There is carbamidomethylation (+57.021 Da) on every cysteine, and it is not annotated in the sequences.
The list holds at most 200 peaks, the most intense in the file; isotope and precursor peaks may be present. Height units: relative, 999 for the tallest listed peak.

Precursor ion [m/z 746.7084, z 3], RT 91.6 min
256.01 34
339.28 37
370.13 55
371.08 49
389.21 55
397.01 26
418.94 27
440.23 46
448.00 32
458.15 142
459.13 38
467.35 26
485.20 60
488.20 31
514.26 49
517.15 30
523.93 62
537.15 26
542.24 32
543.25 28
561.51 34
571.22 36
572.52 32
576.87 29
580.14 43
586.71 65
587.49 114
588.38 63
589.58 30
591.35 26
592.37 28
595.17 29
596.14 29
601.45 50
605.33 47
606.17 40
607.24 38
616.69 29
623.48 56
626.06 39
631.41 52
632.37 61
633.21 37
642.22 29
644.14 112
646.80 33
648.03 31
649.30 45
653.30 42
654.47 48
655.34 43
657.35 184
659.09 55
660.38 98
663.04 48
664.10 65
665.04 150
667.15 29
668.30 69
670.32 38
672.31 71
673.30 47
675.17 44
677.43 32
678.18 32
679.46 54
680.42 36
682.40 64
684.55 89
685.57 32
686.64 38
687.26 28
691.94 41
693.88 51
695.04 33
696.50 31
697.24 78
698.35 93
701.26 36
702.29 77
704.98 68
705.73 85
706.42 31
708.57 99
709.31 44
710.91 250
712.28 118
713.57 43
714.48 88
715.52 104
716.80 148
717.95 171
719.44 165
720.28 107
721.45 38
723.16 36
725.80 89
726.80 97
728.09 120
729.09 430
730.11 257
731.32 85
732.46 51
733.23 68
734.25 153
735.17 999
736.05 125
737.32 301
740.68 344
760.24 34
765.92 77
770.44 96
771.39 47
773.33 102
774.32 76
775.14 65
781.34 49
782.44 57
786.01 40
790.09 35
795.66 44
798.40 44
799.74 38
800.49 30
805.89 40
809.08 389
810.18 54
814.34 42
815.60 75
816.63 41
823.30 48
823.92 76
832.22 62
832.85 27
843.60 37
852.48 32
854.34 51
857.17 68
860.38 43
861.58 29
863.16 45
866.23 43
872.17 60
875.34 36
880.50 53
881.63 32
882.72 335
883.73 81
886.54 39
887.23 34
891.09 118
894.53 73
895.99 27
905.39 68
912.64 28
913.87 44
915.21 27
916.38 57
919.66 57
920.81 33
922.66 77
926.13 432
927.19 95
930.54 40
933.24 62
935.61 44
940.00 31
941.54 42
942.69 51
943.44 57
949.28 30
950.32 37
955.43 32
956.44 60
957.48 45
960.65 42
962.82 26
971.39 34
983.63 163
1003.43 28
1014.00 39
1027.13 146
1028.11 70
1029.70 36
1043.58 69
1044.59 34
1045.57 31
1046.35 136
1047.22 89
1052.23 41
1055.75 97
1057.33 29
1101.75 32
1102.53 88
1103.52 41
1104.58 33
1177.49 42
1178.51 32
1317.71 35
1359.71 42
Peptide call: QGSDSFEAEIMSWLATPLKK (99%)
Mods: none
Calculated mass: 2237.1038 Da
Explained intensity: 26%
Order not shown by the fragments: D4-S5, E7-M11, S12-W13, A15-K20
Explained peaks: 657.35 = y6; 770.44 = y7 +L; 1043.58 = y9 +SW; 809.08 = y14++; 882.72 = y15++ +F; 983.63 = y17++ +DS; 1027.13 = y18++ +S; 1055.75 = y19++ +G; 735.17 = b13++; 458.15 = b5-NH3; 734.25 = b7-NH3; 725.80 = b13-H2O++; 926.13 = y16++ or b17++; 740.68 = prec-H2O+++; 459.13 = b5-NH3 iso1; 771.39 = y7 iso1; 1044.59 = y9 iso1

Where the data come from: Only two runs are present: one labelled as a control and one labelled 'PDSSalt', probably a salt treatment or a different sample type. Peptides were generated by digestion with trypsin. Fragmentation: CID. Fragment tolerance: 0.5 m/z.